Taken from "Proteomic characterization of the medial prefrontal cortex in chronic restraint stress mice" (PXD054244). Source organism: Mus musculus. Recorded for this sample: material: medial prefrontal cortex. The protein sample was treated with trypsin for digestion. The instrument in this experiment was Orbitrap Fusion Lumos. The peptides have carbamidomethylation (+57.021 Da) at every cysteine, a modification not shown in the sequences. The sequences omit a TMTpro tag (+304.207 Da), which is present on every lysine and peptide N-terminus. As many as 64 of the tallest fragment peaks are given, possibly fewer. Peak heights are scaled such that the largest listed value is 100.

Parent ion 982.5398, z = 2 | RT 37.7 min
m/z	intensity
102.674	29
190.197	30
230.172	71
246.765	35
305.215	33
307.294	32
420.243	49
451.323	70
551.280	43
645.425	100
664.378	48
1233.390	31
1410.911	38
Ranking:
  DMLPSEGDVAPPK (90%)
Formula: C74[13C]14H144N16[15N]4O27S | Intensity explained: 56% | Bonds covered: 5 of 12 | Source protein: Capping protein inhibiting regulator of actin like (Cracdl, E9Q3M9) | Observed mass: 1963.065 Da
Labelled peaks: [(451.323, "y1 +K"), (645.425, "y3 +PP"), (420.243, "b1 +D"), (551.280, "b2 +M"), (664.378, "b3 +L"), (305.215, "whole tag")]